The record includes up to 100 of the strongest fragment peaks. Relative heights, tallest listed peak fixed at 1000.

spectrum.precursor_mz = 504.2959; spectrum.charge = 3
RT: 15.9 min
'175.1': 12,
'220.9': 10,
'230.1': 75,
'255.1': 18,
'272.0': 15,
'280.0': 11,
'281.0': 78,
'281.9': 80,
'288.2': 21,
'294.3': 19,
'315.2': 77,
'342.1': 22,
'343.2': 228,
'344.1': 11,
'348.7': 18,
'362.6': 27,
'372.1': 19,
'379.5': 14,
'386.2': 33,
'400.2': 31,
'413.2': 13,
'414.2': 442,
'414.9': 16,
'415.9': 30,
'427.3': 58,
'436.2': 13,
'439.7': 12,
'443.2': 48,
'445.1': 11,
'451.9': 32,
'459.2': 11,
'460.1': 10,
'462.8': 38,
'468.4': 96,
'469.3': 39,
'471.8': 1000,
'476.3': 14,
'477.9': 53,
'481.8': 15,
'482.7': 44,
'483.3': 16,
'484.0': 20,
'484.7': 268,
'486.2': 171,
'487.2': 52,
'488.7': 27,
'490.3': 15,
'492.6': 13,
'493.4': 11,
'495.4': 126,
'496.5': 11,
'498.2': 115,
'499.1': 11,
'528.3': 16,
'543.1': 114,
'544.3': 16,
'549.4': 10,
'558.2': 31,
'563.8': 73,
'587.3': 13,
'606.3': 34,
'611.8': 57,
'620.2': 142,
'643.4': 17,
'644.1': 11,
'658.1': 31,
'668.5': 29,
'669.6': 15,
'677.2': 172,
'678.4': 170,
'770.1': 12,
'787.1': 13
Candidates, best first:
#1 (tmt)-K(tmt)HEDSAIPR (confidence 99%)
Modifications: a TMT 6/10/11-plex tag on the N-terminus and a TMT 6/10/11-plex tag on K1 | Molecular formula: C60[13C]8H113N17[15N]2O19 | Calculated mass: 1509.8669 Da | Cleavages seen: 5 of 8 | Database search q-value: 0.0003 | Precursor neutral mass: 1509.866 Da | Order not fixed by the main ion series: H2-E3, S5-A6, P8-R9
Fragment ions: 414.2 -> b(7)^3; 484.7 -> b(4)^2; 620.2 -> b(7)^2; 498.2 -> p-18^3; 543.1 -> y(5); 563.8 -> b(6)^2; 427.3 -> b(3)^2; 462.8 -> y(8)^2; 544.3 -> y(5) 13C

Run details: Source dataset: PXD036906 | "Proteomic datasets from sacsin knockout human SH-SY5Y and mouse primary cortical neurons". The origin of the sample is Mus musculus. The digestion used trypsin. Which fragmentation method? CID. Fragment m/z values are accurate only to about 0.5.